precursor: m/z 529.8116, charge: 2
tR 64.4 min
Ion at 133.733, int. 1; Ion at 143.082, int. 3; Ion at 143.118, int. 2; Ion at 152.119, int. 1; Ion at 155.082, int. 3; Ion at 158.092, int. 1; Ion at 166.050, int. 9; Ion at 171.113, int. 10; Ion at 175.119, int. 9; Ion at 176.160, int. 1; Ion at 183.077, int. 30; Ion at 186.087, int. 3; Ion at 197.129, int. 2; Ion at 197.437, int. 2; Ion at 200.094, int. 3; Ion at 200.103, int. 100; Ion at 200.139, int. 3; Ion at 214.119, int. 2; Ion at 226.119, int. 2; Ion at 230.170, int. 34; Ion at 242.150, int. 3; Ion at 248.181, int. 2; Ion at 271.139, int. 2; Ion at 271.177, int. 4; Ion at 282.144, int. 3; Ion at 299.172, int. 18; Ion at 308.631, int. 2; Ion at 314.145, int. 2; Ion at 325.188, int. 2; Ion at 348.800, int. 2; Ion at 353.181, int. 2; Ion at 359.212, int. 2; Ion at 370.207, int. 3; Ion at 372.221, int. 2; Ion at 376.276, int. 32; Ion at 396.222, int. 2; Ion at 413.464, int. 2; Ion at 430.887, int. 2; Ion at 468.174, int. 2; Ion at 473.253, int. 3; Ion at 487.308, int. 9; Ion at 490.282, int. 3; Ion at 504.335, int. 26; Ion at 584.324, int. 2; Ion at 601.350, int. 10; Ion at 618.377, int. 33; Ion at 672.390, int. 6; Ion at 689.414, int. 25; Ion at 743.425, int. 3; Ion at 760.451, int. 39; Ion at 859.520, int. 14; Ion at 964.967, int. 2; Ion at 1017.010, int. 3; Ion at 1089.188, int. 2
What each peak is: {"y1": 376.276, "y2": 504.335, "y3": 618.377, "y4": 689.414, "y5": 760.451, "y6": 859.520, "b2": 200.103, "b3": 299.172, "b4": 370.207, "y2-NH3": 487.308, "y3-NH3": 601.350, "y4-NH3": 672.390, "y5-NH3": 743.425, "b2-NH3": 183.077, "b3-NH3": 282.144, "b4-NH3": 353.181, "a3": 271.177, "int. AA": 143.082, "int. VA-CO": 143.118, "int. AN-CO": 158.092, "int. VA": 171.113, "int. AN": 186.087, "int. VAA": 242.150, "int. ANQ": 314.145, "intact tag": 230.170}
Leading candidate: AQVAANQK(tmt) - 99%
Calculated mass: 1057.6083 Da
Mass error: +0.3 ppm
Backbone bonds with an ion: 6 of 7
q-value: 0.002
Protein: 5-oxoprolinase (OPLAH, O14841)
Location: 925-932
Species: Homo sapiens

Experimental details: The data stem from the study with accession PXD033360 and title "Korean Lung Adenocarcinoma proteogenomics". Origin (species): Homo sapiens. Experimental condition: material: lung tissue; clinical group: never-smoker lung adenocarcinoma without EGFR or ALK alteration; extract: tryptic peptides, high-pH reversed-phase fraction, global proteome; fraction: 16. Digestion was done with trypsin. The measurements used Q Exactive as the mass spectrometer and HCD for fragmentation.